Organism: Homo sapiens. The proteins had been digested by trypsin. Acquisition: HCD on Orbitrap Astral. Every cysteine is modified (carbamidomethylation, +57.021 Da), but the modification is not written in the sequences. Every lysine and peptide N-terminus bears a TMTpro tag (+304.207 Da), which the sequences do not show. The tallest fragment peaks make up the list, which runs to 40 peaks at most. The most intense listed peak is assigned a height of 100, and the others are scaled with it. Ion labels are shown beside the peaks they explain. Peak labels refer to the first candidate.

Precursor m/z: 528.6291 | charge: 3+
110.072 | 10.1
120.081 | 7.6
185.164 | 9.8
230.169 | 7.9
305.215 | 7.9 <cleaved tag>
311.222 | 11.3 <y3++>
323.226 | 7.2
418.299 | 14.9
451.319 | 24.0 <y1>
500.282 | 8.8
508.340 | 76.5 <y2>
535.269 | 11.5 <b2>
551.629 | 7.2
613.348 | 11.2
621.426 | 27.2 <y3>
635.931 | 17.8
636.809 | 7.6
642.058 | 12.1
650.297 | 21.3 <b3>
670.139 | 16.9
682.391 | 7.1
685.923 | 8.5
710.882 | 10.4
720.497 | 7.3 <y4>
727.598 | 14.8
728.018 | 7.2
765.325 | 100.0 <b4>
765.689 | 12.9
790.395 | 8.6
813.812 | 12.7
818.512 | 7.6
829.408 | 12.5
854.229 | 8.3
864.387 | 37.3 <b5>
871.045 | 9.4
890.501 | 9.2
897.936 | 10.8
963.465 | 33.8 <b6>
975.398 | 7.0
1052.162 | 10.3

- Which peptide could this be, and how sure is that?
  * DDDDVVIGK: 0.99

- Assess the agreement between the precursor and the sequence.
  The calculated value is m/z 528.6306, and the resulting error is -2.8 ppm.

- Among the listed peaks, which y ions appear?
  y1, y2, y3 and y4.

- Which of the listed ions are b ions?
  b2, b3, b4, b5 and b6.

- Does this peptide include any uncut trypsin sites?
  The peptide contains none.